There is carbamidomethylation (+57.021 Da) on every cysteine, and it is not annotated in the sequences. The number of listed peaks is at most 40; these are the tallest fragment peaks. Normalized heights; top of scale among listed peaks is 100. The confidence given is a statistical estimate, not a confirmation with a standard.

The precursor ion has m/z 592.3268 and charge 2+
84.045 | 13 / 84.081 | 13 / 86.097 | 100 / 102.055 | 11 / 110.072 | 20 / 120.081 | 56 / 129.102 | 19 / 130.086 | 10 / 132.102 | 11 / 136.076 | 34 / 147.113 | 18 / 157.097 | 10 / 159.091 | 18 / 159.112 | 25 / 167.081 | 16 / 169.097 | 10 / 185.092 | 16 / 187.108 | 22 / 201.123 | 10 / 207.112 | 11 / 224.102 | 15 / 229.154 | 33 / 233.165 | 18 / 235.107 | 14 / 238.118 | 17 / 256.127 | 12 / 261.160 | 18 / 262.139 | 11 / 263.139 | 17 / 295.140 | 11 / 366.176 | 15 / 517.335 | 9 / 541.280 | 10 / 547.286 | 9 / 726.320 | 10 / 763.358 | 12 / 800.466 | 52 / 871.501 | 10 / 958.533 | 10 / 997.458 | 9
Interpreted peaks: 147.113: y1+, 517.335: y5+, 800.466: y7+, 871.501: y8+, 958.533: y9+, 129.102: y1-H2O+, 130.086: y1-NH3+, 295.140: b4-H2O+, 366.176: b5-H2O+, 238.118: internal PSA-H2O, 256.127: internal PSA, 541.280: internal PWTGV, 84.081: imm K-NH3, 86.097: imm L/I, 159.091: imm W
Candidate sequences:
#1 AGPSAPWTGVIK (confidence 90%)
Mods: none; Elemental formula: C55H86N14O15; Explained intensity: 43%; Bond coverage: 5 of 11; Protein: Myomesin 1A (skelemin) (myom1a, A0A8M1NUG4); Residues: 495-506

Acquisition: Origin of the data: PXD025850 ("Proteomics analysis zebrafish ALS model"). The sample was sourced from Danio rerio. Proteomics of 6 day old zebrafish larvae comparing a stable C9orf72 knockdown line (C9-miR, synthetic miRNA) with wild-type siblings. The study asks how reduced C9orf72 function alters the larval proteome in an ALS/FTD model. Protease for the digest: trypsin. Instrument used: Q Exactive.